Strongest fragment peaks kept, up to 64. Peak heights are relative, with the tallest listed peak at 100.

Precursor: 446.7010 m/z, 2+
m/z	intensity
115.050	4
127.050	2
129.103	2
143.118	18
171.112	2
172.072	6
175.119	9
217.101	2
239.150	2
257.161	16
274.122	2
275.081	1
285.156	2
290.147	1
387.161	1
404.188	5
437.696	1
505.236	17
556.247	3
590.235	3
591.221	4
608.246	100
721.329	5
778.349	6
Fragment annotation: y(1) +R (175.119); y(2) +D (290.147); y(3) +N (404.188); y(4) +T (505.236); y(5) +C (608.246); y(6) +I (721.329); y(7) +G (778.349); b(2) +GG (115.050); b(3) +G (172.072); b(4) +I (285.156); y(3)-NH3 (387.161); y(5)-H2O (590.235); y(5)-NH3 (591.221); a(4) (257.161); parent-H2O²⁺ (437.696); int(GI-CO) (143.118); int(GI) (171.112); int(IC) (217.101); int(GIC) (274.122)
Proposed peptides:
  GGGICTNDR 99%
Elemental formula: C33H57N13O14S
Monoisotopic mass: 891.3869 Da
Share of listed intensity explained: 95%
Protein: Tryptophanase (Amuc_1995, B2UP35)
Protein positions: 277-285
Precursor neutral mass: 891.387 Da

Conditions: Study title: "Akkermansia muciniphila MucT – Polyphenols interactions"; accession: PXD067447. Taxon: Akkermansia muciniphila ATCC BAA-835. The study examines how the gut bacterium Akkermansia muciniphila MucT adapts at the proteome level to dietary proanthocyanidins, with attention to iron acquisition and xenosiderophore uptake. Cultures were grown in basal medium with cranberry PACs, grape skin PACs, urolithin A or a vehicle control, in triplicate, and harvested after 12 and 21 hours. Sample details: strain: MucT (ATCC BAA-835); material: cells; medium: basal medium; treatment: vehicle control; time: 12 h. Digested with trypsin. Acquired on Orbitrap Exploris 480 with HCD.